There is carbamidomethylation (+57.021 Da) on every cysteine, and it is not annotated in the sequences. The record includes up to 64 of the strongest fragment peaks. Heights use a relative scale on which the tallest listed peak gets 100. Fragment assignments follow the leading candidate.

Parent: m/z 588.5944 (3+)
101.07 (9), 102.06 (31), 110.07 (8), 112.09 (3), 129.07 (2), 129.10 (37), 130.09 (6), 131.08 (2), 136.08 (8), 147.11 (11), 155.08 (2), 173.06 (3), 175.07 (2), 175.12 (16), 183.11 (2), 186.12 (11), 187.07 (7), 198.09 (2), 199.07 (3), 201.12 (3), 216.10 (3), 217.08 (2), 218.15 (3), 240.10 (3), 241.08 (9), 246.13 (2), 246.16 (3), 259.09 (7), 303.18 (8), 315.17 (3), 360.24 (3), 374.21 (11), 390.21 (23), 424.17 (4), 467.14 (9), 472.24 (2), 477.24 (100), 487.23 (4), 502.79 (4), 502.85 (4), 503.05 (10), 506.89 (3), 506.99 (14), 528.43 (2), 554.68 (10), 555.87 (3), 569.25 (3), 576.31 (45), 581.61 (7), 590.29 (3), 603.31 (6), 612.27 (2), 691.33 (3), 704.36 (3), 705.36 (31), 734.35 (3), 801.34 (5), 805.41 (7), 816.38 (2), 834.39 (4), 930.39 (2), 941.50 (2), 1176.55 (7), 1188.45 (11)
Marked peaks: y_1 +R (175.12), y_2 +A (246.16), y_3 +G (303.18), y_4 +S (390.21), y_5 +S (477.24), y_6 +V (576.31), y_7 +E (705.36), y_8 +E (834.39), b_2 +GK (186.12), b_3 +E (315.17), b_8 (801.34), b_9 +E (930.39), y_8-H2O (816.38), b_6-NH3 (612.27), int GA (129.07), int GD (173.06), int SS (175.07), int GE (187.07), int SGA-H2O (198.09), int SGA (216.10), int EE-H2O (241.08), int EE (259.09), imm(Q) (101.07), imm(E) (102.06), imm(R-NH3) (112.09)
First choice: GKEQGEGDEEEVSSGAR 0.99
Molecular formula: C68H110N22O33 | Calculated mass: 1762.7606 Da | Precursor error: +0.5 ppm | Explained intensity: 59% | Bonds covered: 11 of 16

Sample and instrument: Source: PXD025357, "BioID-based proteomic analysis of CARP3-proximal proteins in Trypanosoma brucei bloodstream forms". Sample organism: Trypanosoma brucei. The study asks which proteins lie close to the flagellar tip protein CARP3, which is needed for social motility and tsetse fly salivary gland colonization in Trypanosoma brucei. Experimental condition: material: cells; time: bloodstream form. Proteins were subjected to digestion with trypsin. The instrument in this experiment was Q Exactive. Processing: isotope clusters collapsed and converted to charge 1; other peaks left as measured.